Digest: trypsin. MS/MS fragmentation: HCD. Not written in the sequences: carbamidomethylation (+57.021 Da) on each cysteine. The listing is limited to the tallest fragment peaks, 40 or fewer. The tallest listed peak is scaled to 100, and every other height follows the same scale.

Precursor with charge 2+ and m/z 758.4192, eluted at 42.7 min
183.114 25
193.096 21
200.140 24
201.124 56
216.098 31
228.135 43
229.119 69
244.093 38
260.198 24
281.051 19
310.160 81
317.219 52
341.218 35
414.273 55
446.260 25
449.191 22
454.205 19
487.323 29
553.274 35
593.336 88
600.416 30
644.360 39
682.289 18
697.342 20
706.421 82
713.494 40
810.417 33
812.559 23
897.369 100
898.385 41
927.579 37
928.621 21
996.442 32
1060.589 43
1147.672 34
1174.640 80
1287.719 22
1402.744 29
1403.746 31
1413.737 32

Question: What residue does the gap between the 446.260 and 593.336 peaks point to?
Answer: Between the peaks lies a gap of 147.076, matching phenylalanine (F), for which the residue mass is 147.068.

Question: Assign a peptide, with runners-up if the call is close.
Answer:
* IDINK(bio)LFEGLK - 0.90

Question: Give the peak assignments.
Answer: int. IN-28 200.140; a2 201.124; int. IN 228.135; b2 229.119; y2 260.198; y3 317.219; y4 446.260; y5 593.336; y9^2 644.360; y6 706.421; b5 810.417; y7 1060.589; y8 1174.640; y9 1287.719; y10 1402.744; y10 M+1 1403.746

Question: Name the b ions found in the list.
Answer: b2 and b5.